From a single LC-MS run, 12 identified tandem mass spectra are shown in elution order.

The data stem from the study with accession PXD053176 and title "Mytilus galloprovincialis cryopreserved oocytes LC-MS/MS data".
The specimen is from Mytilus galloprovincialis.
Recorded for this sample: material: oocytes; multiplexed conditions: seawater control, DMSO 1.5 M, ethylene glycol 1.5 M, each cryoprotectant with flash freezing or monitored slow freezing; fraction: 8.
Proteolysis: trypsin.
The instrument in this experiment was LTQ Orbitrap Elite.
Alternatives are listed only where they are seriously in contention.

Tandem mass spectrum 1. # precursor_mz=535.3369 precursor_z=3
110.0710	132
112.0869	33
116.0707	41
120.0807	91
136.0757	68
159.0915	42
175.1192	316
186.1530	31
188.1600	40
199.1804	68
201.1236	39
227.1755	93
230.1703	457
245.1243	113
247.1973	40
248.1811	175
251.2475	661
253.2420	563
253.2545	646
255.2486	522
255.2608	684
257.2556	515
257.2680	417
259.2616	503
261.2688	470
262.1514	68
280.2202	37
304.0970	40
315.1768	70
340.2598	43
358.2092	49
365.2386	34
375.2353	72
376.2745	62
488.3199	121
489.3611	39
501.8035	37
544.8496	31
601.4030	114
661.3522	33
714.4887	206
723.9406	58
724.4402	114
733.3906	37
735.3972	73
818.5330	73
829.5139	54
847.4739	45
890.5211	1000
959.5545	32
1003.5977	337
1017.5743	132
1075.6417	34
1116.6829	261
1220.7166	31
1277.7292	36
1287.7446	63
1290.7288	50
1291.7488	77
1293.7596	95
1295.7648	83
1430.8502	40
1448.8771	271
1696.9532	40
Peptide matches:
1) [TMT6plex]-K[TMT6plex]GMDIILISR (0.99)
Modifications: a TMT 6/10/11-plex tag on the N-terminus and a TMT 6/10/11-plex tag on K1
Calculated mass: 1602.9897 Da
Bond coverage: 8 of 9
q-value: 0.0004
Peaks accounted for: 112.0869 is imm R-NH3, 175.1192 is y1, 230.1703 is cleaved tag, 245.1243 is y2-NH3, 262.1514 is y2, 304.0970 is internal GMD, 340.2598 is internal IIL, 358.2092 is y3-NH3, 375.2353 is y3, 488.3199 is y4, 601.4030 is y5, 714.4887 is y6, 829.5139 is y7, 890.5211 is b4, 1003.5977 is b5, 1017.5743 is y9, 1116.6829 is b6

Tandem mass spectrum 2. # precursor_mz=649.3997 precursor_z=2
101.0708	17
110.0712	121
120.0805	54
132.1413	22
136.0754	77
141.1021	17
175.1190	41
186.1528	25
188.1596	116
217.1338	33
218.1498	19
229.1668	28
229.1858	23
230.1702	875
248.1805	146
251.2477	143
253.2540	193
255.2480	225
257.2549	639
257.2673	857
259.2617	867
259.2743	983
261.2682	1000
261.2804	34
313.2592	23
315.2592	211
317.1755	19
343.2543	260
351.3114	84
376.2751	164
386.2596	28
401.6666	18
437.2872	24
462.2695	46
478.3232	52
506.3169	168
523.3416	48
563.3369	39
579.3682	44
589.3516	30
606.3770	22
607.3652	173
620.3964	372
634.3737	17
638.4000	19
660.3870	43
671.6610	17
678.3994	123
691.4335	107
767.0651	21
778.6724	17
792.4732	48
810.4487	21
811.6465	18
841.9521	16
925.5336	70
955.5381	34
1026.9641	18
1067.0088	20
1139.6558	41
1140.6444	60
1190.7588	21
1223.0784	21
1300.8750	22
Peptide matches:
1) [TMT6plex]-LYTAPFK[TMT6plex] (0.99)
Modifications: a TMT 6/10/11-plex tag on the N-terminus and a TMT 6/10/11-plex tag on K7
Calculated mass: 1296.7848 Da
Bond coverage: 6 of 6
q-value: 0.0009
Protein match: AarF domain-containing kinase (MGAL_10B003965, A0A8B6E1U6)
Taxon: Mytilus galloprovincialis
Peaks accounted for: 120.0805 is imm F, 136.0754 is imm Y, 230.1702 is cleaved tag, 315.2592 is a1, 343.2543 is b1, 376.2751 is y1, 478.3232 is a2, 506.3169 is b2, 523.3416 is y2, 579.3682 is a3, 589.3516 is b3-H2O, 607.3652 is b3, 620.3964 is y3, 660.3870 is b4-H2O, 678.3994 is b4, 691.4335 is y4, 792.4732 is y5, 955.5381 is y6

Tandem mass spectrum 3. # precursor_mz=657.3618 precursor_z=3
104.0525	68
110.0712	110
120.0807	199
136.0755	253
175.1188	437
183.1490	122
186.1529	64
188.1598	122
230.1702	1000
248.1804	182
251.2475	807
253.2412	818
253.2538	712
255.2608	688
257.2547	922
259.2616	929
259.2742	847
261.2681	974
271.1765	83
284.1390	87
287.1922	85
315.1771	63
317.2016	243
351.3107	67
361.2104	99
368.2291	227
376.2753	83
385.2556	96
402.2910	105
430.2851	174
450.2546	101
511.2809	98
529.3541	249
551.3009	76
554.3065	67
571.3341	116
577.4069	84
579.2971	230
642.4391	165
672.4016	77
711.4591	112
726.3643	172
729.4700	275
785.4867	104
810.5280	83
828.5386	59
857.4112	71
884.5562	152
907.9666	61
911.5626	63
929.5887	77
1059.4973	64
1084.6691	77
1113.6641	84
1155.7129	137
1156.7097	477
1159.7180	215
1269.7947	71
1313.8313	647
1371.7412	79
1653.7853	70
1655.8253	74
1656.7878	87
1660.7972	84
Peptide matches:
1) [TMT6plex]-GYEFMANK[TMT6plex]PWLR (0.85)
Modifications: a TMT 6/10/11-plex tag on the N-terminus and a TMT 6/10/11-plex tag on K8
Calculated mass: 1969.0650 Da
Bond coverage: 7 of 11
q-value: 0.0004
Protein match: Strictosidine synthase conserved region domain-containing protein (MGAL_10B056533, A0A8B6FWT2)
Taxon: Mytilus galloprovincialis
Peaks accounted for: 104.0525 is imm M, 120.0807 is imm F, 136.0755 is imm Y, 175.1188 is y1, 230.1702 is cleaved tag, 271.1765 is y2-NH3, 287.1922 is b1, 450.2546 is b2, 551.3009 is a3, 554.3065 is y4-NH3, 571.3341 is y4, 579.2971 is b3, 726.3643 is b4, 857.4112 is b5, 911.5626 is y5-NH3, 1113.6641 is y7

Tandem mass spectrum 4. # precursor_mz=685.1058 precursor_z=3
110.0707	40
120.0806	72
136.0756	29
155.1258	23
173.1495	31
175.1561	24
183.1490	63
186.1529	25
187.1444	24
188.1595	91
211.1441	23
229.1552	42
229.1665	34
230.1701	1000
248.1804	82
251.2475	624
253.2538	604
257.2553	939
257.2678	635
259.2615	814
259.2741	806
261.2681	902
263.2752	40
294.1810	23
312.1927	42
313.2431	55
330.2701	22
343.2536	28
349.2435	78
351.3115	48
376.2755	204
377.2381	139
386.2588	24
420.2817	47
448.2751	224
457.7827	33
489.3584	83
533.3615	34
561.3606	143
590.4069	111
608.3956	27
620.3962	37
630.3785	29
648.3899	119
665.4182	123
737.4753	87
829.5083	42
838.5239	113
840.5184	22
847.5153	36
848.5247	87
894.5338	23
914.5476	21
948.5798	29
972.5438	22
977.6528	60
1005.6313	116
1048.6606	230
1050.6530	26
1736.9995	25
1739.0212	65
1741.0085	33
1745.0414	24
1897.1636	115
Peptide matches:
1) [TMT6plex]-FALSK[TMT6plex]PLTFTLK[TMT6plex] (0.99)
Modifications: a TMT 6/10/11-plex tag on the N-terminus, a TMT 6/10/11-plex tag on K5 and a TMT 6/10/11-plex tag on K12
Calculated mass: 2052.2956 Da
Bond coverage: 10 of 11
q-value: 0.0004
Protein match: Uncharacterized protein (MGAL_10B041942, A0A8B6ED70)
Taxon: Mytilus galloprovincialis
Peaks accounted for: 120.0806 is imm F, 230.1701 is cleaved tag, 349.2435 is a1, 376.2755 is y1, 377.2381 is b1, 420.2817 is a2, 448.2751 is b2, 489.3584 is y2, 533.3615 is a3, 561.3606 is b3, 590.4069 is y3, 608.3956 is b7++, 620.3962 is a4, 630.3785 is b4-H2O, 648.3899 is b4, 737.4753 is y4, 838.5239 is y5, 1048.6606 is y7

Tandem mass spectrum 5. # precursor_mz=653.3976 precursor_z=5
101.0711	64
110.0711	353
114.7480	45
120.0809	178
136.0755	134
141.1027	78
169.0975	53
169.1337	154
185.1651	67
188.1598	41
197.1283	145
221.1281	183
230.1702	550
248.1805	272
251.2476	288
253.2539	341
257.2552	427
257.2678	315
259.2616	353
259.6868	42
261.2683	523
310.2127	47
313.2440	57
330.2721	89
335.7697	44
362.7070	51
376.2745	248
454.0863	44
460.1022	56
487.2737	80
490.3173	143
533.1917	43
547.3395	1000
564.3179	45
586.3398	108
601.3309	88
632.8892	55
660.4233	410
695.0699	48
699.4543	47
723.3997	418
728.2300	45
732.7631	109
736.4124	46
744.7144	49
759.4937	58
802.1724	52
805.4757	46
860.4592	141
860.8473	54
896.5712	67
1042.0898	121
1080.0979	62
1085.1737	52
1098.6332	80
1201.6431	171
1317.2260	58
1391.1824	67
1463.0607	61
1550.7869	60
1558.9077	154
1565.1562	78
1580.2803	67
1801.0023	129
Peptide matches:
1) [TMT6plex]-NELHHLLDK[TMT6plex]PQLQGIPVLVLGNK[TMT6plex] (0.99)
Modifications: a TMT 6/10/11-plex tag on the N-terminus, a TMT 6/10/11-plex tag on K9 and a TMT 6/10/11-plex tag on K23
Calculated mass: 3261.9534 Da
Bond coverage: 11 of 22
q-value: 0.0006
Peaks accounted for: 101.0711 is imm Q, 110.0711 is imm H, 230.1702 is cleaved tag, 310.2127 is internal IPV, 376.2745 is y1, 487.2737 is b6++, 490.3173 is y2, 547.3395 is y3, 586.3398 is b3, 601.3309 is b8++, 660.4233 is y4, 699.4543 is internal LLDK[TMT6plex], 723.3997 is b4, 759.4937 is y5, 860.4592 is b5, 1201.6431 is b8, 1558.9077 is b9

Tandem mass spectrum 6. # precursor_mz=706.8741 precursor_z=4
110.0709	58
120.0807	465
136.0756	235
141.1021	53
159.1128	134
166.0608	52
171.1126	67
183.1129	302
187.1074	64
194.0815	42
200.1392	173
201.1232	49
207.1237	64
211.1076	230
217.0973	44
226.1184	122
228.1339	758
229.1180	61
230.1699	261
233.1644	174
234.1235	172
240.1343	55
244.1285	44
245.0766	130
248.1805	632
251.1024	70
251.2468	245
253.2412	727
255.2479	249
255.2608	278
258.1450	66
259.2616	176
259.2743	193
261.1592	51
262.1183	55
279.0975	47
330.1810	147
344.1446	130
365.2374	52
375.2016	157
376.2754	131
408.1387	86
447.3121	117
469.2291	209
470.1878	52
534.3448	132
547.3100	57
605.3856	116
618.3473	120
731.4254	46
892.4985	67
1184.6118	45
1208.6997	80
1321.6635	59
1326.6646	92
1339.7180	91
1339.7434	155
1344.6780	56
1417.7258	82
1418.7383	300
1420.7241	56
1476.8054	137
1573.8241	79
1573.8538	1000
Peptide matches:
1) [TMT6plex]-LNFLGSVEDYIPHMSWTASAK[TMT6plex] (0.90)
Modifications: a TMT 6/10/11-plex tag on the N-terminus and a TMT 6/10/11-plex tag on K21
Calculated mass: 2823.4671 Da
Bond coverage: 7 of 20
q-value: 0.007
Peaks accounted for: 110.0709 is imm H, 120.0807 is imm F, 136.0756 is imm Y, 230.1699 is cleaved tag, 376.2754 is y1, 447.3121 is y2, 534.3448 is y3, 605.3856 is y4, 892.4985 is y6, 1184.6118 is y19++, 1326.6646 is y10-H2O, 1344.6780 is y10

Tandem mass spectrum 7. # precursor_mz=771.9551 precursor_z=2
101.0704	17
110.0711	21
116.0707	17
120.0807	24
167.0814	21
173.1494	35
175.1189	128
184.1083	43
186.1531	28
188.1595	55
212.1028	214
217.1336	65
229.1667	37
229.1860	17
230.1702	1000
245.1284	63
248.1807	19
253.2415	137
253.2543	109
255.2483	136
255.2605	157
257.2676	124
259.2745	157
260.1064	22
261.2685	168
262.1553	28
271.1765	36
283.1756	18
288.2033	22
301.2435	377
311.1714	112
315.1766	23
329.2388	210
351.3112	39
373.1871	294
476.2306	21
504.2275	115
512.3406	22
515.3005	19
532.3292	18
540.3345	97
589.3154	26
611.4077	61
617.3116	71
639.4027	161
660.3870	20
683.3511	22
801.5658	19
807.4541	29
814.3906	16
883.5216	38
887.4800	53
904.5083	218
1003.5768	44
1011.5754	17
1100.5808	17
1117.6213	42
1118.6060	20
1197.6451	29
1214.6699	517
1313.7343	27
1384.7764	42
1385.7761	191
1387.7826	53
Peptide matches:
1) [TMT6plex]-VPNVPFQMLLR (0.99)
Modifications: a TMT 6/10/11-plex tag on the N-terminus
Calculated mass: 1541.8955 Da
Bond coverage: 9 of 10
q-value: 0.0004
Protein match: Pyruvate carboxylase (MGAL_10B041924, A0A8B6G4G5)
Taxon: Mytilus galloprovincialis
Peaks accounted for: 101.0704 is imm Q, 120.0807 is imm F, 175.1189 is y1, 230.1702 is cleaved tag, 271.1765 is y2-NH3, 288.2033 is y2, 301.2435 is a1, 311.1714 is internal PNV, 329.2388 is b1, 373.1871 is internal PFQ, 504.2275 is internal PFQM, 512.3406 is a3, 515.3005 is y4-NH3, 532.3292 is y4, 540.3345 is b3, 611.4077 is a4, 617.3116 is internal PFQML, 639.4027 is b4, 660.3870 is y5, 683.3511 is internal PNVPFQ, 807.4541 is y6, 883.5216 is b6, 887.4800 is y7-NH3, 904.5083 is y7, 1003.5768 is y8, 1011.5754 is b7, 1117.6213 is y9, 1197.6451 is y10-NH3, 1214.6699 is y10

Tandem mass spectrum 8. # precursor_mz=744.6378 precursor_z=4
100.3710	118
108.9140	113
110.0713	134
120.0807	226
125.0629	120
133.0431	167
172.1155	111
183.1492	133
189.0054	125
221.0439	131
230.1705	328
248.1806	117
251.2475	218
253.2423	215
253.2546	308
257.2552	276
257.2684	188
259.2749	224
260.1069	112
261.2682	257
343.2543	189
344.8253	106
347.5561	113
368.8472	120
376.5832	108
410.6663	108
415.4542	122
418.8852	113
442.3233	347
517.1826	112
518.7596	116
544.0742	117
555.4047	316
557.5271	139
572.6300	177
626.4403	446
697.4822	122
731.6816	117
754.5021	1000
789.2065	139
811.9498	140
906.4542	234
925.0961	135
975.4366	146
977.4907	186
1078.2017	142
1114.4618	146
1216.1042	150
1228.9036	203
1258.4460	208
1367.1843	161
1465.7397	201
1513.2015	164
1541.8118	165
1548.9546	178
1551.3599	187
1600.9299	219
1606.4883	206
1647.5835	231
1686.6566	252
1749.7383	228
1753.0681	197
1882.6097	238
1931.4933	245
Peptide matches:
1) [TMT6plex]-LVLAAGPLGIMQAC[Carbamidomethyl]C[Carbamidomethyl]DVAFNYAHVR (0.90)
Modifications: a TMT 6/10/11-plex tag on the N-terminus, carbamidomethylation on C14 and carbamidomethylation on C15
Calculated mass: 2974.5183 Da
Bond coverage: 8 of 24
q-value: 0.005
Protein match: Isovaleryl-CoA dehydrogenase, mitochondrial (MGAL_10B069098, A0A8B6BRE1)
Taxon: Mytilus galloprovincialis
Peaks accounted for: 110.0713 is imm H, 120.0807 is imm F, 133.0431 is imm C(cam), 230.1705 is cleaved tag, 343.2543 is b1, 442.3233 is b2, 555.4047 is b3, 626.4403 is b4, 697.4822 is b5, 754.5021 is b6, 906.4542 is y7, 977.4907 is y8

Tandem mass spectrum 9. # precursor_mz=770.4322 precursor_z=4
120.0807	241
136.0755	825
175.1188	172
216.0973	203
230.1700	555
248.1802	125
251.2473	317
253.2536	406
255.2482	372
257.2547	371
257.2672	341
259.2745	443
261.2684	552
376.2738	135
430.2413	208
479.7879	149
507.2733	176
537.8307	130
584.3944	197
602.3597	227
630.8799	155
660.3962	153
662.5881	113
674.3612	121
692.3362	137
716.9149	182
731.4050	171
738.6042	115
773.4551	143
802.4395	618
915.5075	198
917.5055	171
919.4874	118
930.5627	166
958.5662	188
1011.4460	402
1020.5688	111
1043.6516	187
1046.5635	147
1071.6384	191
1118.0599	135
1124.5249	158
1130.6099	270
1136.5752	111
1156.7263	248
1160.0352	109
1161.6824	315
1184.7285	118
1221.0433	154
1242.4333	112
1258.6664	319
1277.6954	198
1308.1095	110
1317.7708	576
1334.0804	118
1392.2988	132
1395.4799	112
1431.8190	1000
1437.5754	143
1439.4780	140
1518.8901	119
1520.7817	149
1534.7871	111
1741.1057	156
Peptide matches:
1) [TMT6plex]-K[TMT6plex]LTGSESVGNIYLGASQIAESLLNR (0.99)
Modifications: a TMT 6/10/11-plex tag on the N-terminus and a TMT 6/10/11-plex tag on K1
Calculated mass: 3077.7127 Da
Bond coverage: 11 of 24
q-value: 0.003
Protein match: Receptor ligand binding region domain-containing protein (MGAL_10B066562, A0A8B6ECP3)
Taxon: Mytilus galloprovincialis
Peaks accounted for: 136.0755 is imm Y, 175.1188 is y1, 216.0973 is internal GAS, 230.1700 is cleaved tag, 537.8307 is b6++, 602.3597 is y5, 630.8799 is b8++, 731.4050 is y6, 802.4395 is y7, 1130.6099 is y10, 1161.6824 is b7, 1258.6664 is y12, 1317.7708 is b9, 1431.8190 is b10

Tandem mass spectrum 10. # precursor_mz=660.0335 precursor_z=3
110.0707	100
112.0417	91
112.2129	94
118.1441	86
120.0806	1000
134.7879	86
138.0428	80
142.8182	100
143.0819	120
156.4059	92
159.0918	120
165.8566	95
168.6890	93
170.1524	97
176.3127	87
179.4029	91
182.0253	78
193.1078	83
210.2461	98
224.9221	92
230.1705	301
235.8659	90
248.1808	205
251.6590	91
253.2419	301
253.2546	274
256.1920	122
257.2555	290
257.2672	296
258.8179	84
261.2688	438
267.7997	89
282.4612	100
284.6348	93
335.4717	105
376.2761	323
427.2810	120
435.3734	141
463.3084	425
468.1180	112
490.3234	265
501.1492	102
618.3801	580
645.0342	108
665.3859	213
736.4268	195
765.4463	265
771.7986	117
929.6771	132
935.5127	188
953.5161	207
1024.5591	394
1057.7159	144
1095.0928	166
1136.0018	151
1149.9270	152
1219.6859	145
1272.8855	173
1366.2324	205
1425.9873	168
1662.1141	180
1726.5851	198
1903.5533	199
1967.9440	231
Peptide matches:
1) [TMT6plex]-LFQFSTAFAAAMSK[TMT6plex] (0.99)
Modifications: a TMT 6/10/11-plex tag on the N-terminus and a TMT 6/10/11-plex tag on K14
Calculated mass: 1977.0800 Da
Bond coverage: 9 of 13
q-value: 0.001
Protein match: L-Fucosyltransferase (MGAL_10B064450, A0A8B6CV15)
Taxon: Mytilus galloprovincialis
Peaks accounted for: 120.0806 is imm F, 230.1705 is cleaved tag, 376.2761 is y1, 463.3084 is y2, 490.3234 is b2, 618.3801 is b3, 665.3859 is y4, 736.4268 is y5, 765.4463 is b4, 935.5127 is b6-H2O, 953.5161 is b6, 1024.5591 is b7

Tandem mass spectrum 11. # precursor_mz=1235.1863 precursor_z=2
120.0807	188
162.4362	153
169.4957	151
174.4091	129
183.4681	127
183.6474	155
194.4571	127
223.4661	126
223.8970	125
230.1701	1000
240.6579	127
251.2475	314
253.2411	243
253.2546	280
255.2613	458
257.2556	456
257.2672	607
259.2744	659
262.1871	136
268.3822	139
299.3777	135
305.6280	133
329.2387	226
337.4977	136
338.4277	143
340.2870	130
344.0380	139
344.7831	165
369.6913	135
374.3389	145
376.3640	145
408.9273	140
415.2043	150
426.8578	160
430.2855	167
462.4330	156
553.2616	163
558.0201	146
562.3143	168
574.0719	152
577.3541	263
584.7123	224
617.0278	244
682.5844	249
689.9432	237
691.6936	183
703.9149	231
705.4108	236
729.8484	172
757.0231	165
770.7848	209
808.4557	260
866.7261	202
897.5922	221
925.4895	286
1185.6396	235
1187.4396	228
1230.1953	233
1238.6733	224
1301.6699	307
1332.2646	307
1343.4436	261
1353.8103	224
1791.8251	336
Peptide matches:
1) [TMT6plex]-VTFQYGFIPTVLYMGFK[TMT6plex] (0.90)
Modifications: a TMT 6/10/11-plex tag on the N-terminus and a TMT 6/10/11-plex tag on K17
Calculated mass: 2468.3584 Da
Bond coverage: 6 of 16
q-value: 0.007
Protein match: Mitochondrial import receptor subunit TOM7 homolog (MGAL_10B007197, A0A8B6HH97)
Taxon: Mytilus galloprovincialis
Peaks accounted for: 120.0807 is imm F, 230.1701 is cleaved tag, 329.2387 is b1, 430.2855 is b2, 577.3541 is b3, 705.4108 is b4, 925.4895 is b6, 1185.6396 is b8

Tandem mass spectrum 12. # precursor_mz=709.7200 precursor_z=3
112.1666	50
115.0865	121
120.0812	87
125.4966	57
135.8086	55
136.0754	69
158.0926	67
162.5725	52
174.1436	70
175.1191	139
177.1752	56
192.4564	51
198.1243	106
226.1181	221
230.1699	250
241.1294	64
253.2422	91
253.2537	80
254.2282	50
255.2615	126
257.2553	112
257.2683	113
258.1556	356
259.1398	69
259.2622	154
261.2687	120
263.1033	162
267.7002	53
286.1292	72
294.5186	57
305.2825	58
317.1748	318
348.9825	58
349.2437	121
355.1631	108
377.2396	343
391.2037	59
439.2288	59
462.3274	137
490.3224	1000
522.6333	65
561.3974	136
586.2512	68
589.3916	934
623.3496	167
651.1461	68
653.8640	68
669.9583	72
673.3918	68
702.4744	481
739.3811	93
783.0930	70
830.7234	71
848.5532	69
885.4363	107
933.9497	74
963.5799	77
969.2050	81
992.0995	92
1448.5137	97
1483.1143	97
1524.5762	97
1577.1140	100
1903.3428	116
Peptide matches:
1) [TMT6plex]-FLVIPQEWFDALYTR (0.99)
Modifications: a TMT 6/10/11-plex tag on the N-terminus
Calculated mass: 2126.1404 Da
Bond coverage: 8 of 14
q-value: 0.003
Peaks accounted for: 120.0812 is imm F, 136.0754 is imm Y, 158.0926 is y1-NH3, 175.1191 is y1, 198.1243 is internal PQ-CO, 226.1181 is internal PQ, 230.1699 is cleaved tag, 258.1556 is y2-H2O, 259.1398 is y2-NH3, 263.1033 is internal FD, 349.2437 is a1, 355.1631 is internal PQE, 377.2396 is b1, 439.2288 is y3, 462.3274 is a2, 490.3224 is b2, 561.3974 is a3, 589.3916 is b3, 623.3496 is y5, 702.4744 is b4, 885.4363 is y7